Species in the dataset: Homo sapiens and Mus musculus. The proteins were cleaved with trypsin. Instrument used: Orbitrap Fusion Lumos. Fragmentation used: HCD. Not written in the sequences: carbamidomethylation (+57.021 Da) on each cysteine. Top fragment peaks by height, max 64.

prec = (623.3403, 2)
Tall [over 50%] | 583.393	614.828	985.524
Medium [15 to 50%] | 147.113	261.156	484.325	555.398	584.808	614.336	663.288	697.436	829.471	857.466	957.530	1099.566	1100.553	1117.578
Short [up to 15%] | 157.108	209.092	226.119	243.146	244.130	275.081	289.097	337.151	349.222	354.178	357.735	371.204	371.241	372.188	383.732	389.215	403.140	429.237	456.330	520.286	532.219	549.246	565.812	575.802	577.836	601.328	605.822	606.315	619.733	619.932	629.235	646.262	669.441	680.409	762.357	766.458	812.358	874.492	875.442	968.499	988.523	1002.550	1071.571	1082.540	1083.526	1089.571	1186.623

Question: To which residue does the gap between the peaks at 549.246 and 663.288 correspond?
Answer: Here the gap is 114.042, a match for asparagine (N) with its residue mass of 114.043.

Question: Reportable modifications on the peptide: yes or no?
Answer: None to report.

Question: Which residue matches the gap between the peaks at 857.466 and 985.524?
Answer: Delta = 128.058; match: glutamine (Q) (residue mass 128.059).

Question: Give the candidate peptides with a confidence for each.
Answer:
1. RTLLVNCQNK [99%]

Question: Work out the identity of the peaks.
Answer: 147.11 = y1; 243.15 = y2-H2O; 244.13 = y2-NH3; 261.16 = y2; 275.08 = int. NC; 289.10 = int. CQ; 349.22 = b6++; 371.20 = y3-H2O; 371.24 = b3; 372.19 = y3-NH3; 389.22 = y3; 403.14 = int. NCQ; 429.24 = b7++; 456.33 = a4; 484.33 = b4; 532.22 = y4-NH3; 549.25 = y4; 555.40 = a5; 583.39 = b5; 614.34 = parent-H2O++; 614.83 = parent-NH3++; 646.26 = y5-NH3; 663.29 = y5; 669.44 = a6; 680.41 = b6-NH3; 697.44 = b6; 762.36 = y6; 829.47 = a7; 857.47 = b7; 875.44 = y7; 957.53 = a8; 968.50 = b8-NH3; 985.52 = b8; 988.52 = y8; 1071.57 = y9-H2O; 1082.54 = b9-NH3; 1089.57 = y9; 1099.57 = b9